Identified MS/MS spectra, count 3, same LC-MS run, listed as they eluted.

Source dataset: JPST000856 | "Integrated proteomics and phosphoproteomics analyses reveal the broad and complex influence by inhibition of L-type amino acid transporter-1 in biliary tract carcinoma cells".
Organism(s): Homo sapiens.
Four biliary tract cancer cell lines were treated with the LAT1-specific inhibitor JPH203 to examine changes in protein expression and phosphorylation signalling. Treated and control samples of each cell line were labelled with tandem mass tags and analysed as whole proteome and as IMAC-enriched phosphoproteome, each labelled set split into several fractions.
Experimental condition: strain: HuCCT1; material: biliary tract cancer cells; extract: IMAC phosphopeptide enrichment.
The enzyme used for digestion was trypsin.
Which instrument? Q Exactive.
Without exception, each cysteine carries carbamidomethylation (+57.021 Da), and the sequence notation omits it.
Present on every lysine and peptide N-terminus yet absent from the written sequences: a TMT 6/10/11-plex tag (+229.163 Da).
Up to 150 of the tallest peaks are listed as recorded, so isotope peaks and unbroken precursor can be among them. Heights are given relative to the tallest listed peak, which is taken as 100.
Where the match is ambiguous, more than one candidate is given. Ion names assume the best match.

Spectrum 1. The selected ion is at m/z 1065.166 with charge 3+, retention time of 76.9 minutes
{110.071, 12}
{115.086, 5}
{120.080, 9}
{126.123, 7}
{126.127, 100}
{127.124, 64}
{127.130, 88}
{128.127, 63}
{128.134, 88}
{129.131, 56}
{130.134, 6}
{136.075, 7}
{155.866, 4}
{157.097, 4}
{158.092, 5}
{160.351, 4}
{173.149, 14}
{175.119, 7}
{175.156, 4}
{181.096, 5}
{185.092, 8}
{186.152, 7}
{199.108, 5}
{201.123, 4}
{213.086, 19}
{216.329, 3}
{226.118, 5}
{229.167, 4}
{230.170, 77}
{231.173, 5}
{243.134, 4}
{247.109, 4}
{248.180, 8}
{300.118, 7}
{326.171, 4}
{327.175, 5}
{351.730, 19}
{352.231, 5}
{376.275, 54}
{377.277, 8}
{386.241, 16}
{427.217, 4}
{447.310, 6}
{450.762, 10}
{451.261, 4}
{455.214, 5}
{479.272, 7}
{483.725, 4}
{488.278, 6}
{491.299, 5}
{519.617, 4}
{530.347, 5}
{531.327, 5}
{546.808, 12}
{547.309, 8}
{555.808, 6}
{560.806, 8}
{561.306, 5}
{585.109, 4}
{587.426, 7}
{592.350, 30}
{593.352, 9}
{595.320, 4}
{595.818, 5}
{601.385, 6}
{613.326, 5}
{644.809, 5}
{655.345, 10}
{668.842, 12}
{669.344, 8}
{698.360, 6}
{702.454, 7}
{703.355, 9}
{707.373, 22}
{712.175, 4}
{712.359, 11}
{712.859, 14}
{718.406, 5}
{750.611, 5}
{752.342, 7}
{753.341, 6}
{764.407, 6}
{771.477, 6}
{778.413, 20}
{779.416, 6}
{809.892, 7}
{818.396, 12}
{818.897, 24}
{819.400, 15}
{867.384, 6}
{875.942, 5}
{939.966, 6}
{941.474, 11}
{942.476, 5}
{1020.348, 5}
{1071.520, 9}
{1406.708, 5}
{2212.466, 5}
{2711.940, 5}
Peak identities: 376.275 [y1 +K]; 491.299 [y2 +D]; 592.350 [y3 +T]; 707.373 [y4 +D]; 778.413 [y5 +A]; 941.474 [y6 +Y]; 587.426 [b1 +K]; 702.454 [b2 +D]; 351.730 [b2^2+]; 867.384 [b11^2+]; 771.477 [b3-98]; 386.241 [b3-98^2+]; 450.762 [b4-98^2+]; 479.272 [b5-98^2+]; 560.806 [b6-98^2+]; 668.842 [b8-98^2+]; 712.359 [b9-98^2+]; 752.342 [b9-18^2+]; 818.396 [b11-98^2+]; 300.118 [SPD internal]; 326.171 [PDL internal]; 455.214 [PDLE internal]; 120.080 [imm F]; 136.075 [imm Y]; 230.170 [whole tag]; 126.123 [reporter ion]; 126.127 [reporter ion]; 127.124 [reporter ion]; 127.130 [reporter ion]; 128.127 [reporter ion]; 128.134 [reporter ion]; 129.131 [reporter ion]; 130.134 [reporter ion]; 231.173 [whole tag isotope]; 352.231 [b2^2+ isotope]; 377.277 [y1 isotope]; 451.261 [b4-98^2+ isotope]; 561.306 [b6-98^2+ isotope]; 593.352 [y3 isotope]; 669.344 [b8-98^2+ isotope]; 712.859 [b9-98^2+ isotope]; 779.416 [y5 isotope]; 818.897 [b11-98^2+ isotope]; 819.400 [b11-98^2+ 2nd isotope]; 942.476 [y6 isotope]
Leading candidate: KDS(+79.97)EGYSESPDLEFEYADTDK with an M+1 precursor (confidence 0.99)
PTMs: phosphorylation on S3
Calculated mass: 3191.4680 Da
Precursor neutral mass: 3192.476 Da (M+1 peak)

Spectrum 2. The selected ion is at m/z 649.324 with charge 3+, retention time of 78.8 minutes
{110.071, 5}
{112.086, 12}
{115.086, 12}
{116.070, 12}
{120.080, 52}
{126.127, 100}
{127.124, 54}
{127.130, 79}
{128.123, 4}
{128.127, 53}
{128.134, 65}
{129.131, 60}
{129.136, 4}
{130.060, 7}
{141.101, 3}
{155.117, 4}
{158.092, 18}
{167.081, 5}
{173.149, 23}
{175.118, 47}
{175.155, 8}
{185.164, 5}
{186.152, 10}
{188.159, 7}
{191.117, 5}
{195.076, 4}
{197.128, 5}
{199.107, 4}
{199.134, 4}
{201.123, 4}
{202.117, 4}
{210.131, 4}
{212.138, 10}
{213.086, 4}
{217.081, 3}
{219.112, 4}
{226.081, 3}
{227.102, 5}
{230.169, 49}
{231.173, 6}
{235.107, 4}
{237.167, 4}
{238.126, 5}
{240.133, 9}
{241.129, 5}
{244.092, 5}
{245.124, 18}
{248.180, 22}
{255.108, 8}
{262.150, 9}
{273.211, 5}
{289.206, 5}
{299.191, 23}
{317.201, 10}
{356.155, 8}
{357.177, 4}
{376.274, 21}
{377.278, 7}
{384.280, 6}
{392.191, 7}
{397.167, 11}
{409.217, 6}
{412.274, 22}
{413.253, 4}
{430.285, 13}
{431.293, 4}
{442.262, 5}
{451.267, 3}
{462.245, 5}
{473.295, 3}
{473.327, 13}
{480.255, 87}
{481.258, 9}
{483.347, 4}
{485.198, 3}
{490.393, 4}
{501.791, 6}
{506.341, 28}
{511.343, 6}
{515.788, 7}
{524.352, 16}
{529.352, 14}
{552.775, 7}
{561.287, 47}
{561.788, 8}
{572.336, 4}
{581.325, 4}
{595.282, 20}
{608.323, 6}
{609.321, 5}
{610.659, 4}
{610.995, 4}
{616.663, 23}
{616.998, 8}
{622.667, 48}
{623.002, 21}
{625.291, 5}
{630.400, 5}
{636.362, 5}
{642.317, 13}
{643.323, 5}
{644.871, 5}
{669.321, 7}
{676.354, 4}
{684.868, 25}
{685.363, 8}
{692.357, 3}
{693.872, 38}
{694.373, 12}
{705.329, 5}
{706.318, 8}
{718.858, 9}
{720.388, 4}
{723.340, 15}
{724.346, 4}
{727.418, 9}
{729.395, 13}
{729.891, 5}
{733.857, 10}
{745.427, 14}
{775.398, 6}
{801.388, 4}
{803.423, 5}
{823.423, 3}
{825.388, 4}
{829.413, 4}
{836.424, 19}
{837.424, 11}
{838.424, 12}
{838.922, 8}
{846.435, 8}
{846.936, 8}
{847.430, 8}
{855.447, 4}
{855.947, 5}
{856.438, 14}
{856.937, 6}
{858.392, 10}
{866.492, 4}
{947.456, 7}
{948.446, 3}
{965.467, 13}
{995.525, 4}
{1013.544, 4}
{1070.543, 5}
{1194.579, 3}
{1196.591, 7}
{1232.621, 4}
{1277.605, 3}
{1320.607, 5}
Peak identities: 175.118 [y1 +R]; 262.150 [y2 +S]; 409.217 [y3 +F]; 480.255 [y4 +A]; 595.282 [y5 +D]; 723.340 [y6 +Q]; 836.424 [y7 +L]; 965.467 [y8 +E]; 561.287 [y9^2+ +R]; 669.321 [y11^2+ +TD]; 718.858 [y12^2+ +V]; 775.398 [y13^2+ +L]; 397.167 [b1 +S(+79.97)]; 825.388 [b5]; 733.857 [b10^2+]; 158.092 [y1-17]; 245.124 [y2-17]; 392.191 [y3-17]; 462.245 [y4-18]; 705.329 [y6-18]; 706.318 [y6-17]; 947.456 [y8-18]; 948.446 [y8-17]; 552.775 [y9-17^2+]; 1320.607 [y11-17]; 412.274 [b2-98]; 511.343 [b3-98]; 692.357 [b4-18]; 727.418 [b5-98]; 442.262 [b6-98^2+]; 684.868 [b10-98^2+]; 720.388 [b11-98^2+]; 581.325 [a3]; 616.663 [prec-98^3+]; 191.117 [AF-28 internal]; 201.123 [VT internal]; 217.081 [TD internal]; 219.112 [AF internal]; 235.107 [FS internal]; 244.092 [QD internal]; 357.177 [LQD internal]; 112.086 [imm R-17]; 120.080 [imm F]; 230.169 [whole tag]; 126.127 [reporter ion]; 127.124 [reporter ion]; 127.130 [reporter ion]; 128.123 [reporter ion]; 128.127 [reporter ion]; 128.134 [reporter ion]; 129.131 [reporter ion]; 129.136 [reporter ion]; 231.173 [whole tag isotope]; 481.258 [y4 isotope]; 561.788 [y9^2+ isotope]; 616.998 [prec-98^3+ isotope]; 685.363 [b10-98^2+ isotope]; 724.346 [y6 isotope]; 837.424 [y7 isotope]
Leading candidate: S(+79.97)LVTDRELQDAFSR (confidence 0.95); else SLVT(+79.97)DRELQDAFSR (confidence 0.05)
The fragments leave the site open.
PTMs: phosphorylation on S1
Calculated mass: 1944.9509 Da
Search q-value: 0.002
Precursor neutral mass: 1944.950 Da
Cleavage: one end was not made by the enzyme

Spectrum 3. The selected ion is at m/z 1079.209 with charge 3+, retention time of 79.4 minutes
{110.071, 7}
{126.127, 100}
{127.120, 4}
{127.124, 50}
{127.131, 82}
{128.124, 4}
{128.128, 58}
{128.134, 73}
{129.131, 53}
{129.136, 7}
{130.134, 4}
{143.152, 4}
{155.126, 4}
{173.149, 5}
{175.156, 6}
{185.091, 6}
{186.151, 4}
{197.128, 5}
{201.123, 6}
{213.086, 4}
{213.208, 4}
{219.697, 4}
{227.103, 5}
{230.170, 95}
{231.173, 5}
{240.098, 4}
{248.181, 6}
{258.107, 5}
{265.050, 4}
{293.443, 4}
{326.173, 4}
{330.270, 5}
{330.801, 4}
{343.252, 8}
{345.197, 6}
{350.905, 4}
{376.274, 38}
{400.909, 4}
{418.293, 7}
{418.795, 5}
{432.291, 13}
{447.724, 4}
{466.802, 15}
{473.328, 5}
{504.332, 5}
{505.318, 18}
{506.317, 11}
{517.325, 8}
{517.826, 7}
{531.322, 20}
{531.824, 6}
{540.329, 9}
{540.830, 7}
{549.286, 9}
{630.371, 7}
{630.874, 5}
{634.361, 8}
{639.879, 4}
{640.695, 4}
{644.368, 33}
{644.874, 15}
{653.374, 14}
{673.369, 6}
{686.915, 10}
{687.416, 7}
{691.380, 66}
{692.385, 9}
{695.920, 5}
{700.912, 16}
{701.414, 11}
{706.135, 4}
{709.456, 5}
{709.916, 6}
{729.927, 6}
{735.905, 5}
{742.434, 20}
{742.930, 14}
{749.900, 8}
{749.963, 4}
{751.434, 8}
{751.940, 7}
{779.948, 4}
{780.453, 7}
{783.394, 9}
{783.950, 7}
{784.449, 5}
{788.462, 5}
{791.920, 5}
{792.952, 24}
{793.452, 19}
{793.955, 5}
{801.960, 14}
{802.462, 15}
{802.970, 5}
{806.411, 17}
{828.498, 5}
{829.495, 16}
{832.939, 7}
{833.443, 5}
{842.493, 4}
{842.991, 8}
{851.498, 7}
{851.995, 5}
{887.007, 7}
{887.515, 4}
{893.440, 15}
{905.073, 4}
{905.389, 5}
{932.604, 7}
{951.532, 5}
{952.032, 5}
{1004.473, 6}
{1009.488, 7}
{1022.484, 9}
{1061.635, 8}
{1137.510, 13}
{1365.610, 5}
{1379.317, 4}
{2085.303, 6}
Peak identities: 376.274 [y1 +K]; 505.318 [y2 +E]; 634.361 [y3 +E]; 691.380 [y4 +G]; 806.411 [y5 +N(+0.98)]; 893.440 [y6 +S]; 1022.484 [y7 +E]; 1137.510 [y8 +D]; 1365.610 [y10 +EV]; 343.252 [b1 +L]; 432.291 [b3^2+ +YK]; 540.329 [b5^2+ +SE]; 653.374 [b7^2+ +PE]; 709.916 [b8^2+ +L]; 673.369 [y4-18]; 1004.473 [y7-18]; 932.604 [b4-18]; 466.802 [b4-18^2+]; 1061.635 [b5-18]; 531.322 [b5-18^2+]; 644.368 [b7-18^2+]; 700.912 [b8-18^2+]; 751.434 [b9-98^2+]; 801.960 [b10-98^2+]; 851.498 [b11-98^2+]; 887.007 [b12-98^2+]; 951.532 [b13-98^2+]; 201.123 [TV internal]; 227.103 [EP internal]; 230.170 [whole tag]; 126.127 [reporter ion]; 127.120 [reporter ion]; 127.124 [reporter ion]; 127.131 [reporter ion]; 128.124 [reporter ion]; 128.128 [reporter ion]; 128.134 [reporter ion]; 129.131 [reporter ion]; 129.136 [reporter ion]; 130.134 [reporter ion]; 231.173 [whole tag isotope]; 506.317 [y2 isotope]; 531.824 [b5-18^2+ isotope]; 540.830 [b5^2+ isotope]; 644.874 [b7-18^2+ isotope]; 692.385 [y4 isotope]; 701.414 [b8-18^2+ isotope]; 751.940 [b9-98^2+ isotope]; 802.462 [b10-98^2+ isotope]; 802.970 [b10-98^2+ 2nd isotope]; 851.995 [b11-98^2+ isotope]; 887.515 [b12-98^2+ isotope]; 952.032 [b13-98^2+ isotope]
Leading candidate: LYKSEPELT(+79.97)TVAEVDESN(+0.98)GEEK (confidence 0.90)
PTMs: phosphorylation on T9 and deamidation on N18
Calculated mass: 3234.6041 Da
Precursor neutral mass: 3234.605 Da